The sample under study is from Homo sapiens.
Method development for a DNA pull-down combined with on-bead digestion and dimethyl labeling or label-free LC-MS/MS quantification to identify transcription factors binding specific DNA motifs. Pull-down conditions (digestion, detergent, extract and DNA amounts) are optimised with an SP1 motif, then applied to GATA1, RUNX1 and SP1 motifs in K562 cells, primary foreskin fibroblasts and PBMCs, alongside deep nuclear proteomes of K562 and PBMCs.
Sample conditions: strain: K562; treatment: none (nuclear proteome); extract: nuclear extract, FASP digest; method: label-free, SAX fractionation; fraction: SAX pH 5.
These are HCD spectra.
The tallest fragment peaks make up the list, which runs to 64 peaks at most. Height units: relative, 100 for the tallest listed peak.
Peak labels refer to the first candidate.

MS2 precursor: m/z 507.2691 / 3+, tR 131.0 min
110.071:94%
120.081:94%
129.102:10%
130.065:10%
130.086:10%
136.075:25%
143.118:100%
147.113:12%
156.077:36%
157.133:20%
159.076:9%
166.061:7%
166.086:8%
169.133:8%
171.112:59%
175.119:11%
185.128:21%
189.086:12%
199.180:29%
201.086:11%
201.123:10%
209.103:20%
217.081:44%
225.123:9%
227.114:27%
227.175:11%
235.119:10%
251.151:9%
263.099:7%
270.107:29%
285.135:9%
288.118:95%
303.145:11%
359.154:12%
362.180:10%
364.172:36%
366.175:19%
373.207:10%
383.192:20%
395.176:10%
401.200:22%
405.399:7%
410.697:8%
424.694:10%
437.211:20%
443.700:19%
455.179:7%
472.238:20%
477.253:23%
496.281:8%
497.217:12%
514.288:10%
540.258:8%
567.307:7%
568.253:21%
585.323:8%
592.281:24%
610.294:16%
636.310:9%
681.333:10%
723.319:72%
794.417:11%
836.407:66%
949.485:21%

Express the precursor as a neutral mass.
(m/z − 1.00728) × 3 = 1518.785 Da.

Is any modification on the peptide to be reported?
Nope.

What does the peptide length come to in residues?
14 residues.

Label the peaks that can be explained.
156.077	y1
227.114	y2
364.172	y3
477.253	y4
592.281	y5
723.319	y6
836.407	y7
949.485	y8
567.307	y10^2
171.112	b2
209.103	y2-18
143.118	a2
270.107	internal ASE-18
288.118	internal ASE
359.154	internal ASEA
366.175	internal DLH
401.200	internal SEAL
437.211	internal DLHA
497.217	internal MDLH
110.071	imm H

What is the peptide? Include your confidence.
VASEALLIMDLHAH
Probability correct: 99%

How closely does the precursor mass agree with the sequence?
The error is -0.6 ppm, given a calculated m/z of 507.2694.

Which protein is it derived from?
Deubiquitinase MYSM1 (MYSM1, Q5VVJ2), residues 579 to 592.